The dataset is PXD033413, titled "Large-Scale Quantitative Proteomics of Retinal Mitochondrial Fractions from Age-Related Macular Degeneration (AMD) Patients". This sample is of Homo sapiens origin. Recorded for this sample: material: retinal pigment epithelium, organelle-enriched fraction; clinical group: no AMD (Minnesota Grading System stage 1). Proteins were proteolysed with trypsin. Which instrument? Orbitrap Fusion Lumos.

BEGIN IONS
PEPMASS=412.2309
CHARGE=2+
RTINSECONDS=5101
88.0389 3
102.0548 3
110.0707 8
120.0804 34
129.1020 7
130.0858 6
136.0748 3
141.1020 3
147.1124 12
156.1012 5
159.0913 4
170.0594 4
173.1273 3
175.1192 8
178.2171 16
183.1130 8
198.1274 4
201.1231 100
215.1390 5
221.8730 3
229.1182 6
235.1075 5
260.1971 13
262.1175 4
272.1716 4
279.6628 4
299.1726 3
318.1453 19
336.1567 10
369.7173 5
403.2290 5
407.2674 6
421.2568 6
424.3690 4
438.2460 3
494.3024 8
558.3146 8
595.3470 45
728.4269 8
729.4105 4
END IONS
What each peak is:
  201.1231 a(2)
  595.3470 y(5)
  120.0804 Imm-F
  318.1453 internal TSF-H2O
  260.1971 y(2)
  147.1124 y(1)
  336.1567 internal TSF
  494.3024 y(4)
  129.1020 y(1)-H2O
  407.2674 y(3)
  229.1182 b(2)
  130.0858 y(1)-NH3
  235.1075 internal SF
  215.1390 internal IT
  403.2290 p-H2O²⁺
  88.0389 a(1)
First choice: DITSFLK
Match confidence: 98%
Chemical formula: C38H62N8O12
Monoisotopic mass: 822.4487 Da
Intensity explained: 69%
Bond coverage: 5 of 6
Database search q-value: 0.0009
Source protein: Cytochrome P450 2U1 (CYP2U1, Q7Z449)
Taxon: Homo sapiens
Neutral mass: 822.447 Da
Order not fixed by the main ion series: D1-I2